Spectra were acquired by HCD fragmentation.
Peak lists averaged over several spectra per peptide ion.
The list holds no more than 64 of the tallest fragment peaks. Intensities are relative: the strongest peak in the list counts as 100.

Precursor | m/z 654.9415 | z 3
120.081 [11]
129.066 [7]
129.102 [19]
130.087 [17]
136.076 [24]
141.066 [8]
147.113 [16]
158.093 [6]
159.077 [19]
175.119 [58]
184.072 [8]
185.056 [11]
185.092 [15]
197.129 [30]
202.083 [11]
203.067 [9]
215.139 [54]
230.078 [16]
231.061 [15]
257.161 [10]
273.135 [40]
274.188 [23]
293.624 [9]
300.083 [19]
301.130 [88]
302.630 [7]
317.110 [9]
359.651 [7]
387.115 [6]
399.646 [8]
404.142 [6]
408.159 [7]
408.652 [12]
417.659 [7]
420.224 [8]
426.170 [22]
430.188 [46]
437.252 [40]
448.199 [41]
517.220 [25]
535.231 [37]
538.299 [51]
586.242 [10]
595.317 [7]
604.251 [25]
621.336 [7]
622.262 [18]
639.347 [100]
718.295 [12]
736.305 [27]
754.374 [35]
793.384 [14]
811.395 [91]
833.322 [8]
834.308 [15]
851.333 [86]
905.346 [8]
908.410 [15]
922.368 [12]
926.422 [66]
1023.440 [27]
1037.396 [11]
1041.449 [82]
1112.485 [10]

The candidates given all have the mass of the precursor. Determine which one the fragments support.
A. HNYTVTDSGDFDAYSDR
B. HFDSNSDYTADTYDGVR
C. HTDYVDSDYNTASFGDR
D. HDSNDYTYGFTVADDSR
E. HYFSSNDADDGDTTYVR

Which one? E, HYFSSNDADDGDTTYVR. Ion types: b and y; matched: 1 for A, 3 for B, 2 for C, 4 for D and 19 for E.

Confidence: high, 99%
Explained peaks:
y1	175.119
y2	274.188
y3	437.252
y4	538.299
y5	639.347
y6	754.374
y7	811.395
y8	926.422
y9	1041.449
y10	1112.485
b2	301.130
b3	448.199
b4	535.231
b5	622.262
b6	736.305
b7	851.333
b7++	426.170
b8	922.368
b9	1037.396
y1-NH3	158.093
y2-NH3	257.161
y3-NH3	420.224
y5-H2O	621.336
y7-H2O	793.384
y8-H2O	908.410
y9-H2O	1023.440
b3-H2O	430.188
b4-H2O	517.220
b5-H2O	604.251
b5-H2O++	302.630
b6-H2O	718.295
b6-H2O++	359.651
b7-H2O	833.322
b7-NH3	834.308
b7-NH3++	417.659
b8-NH3	905.346
a2	273.135
SN-H2O internal	184.072
SN internal	202.083
DD-CO internal	203.067
ND internal	230.078
DD internal	231.061
SND internal	317.110
SSND internal	404.142
Imm-F	120.081
Imm-Y	136.076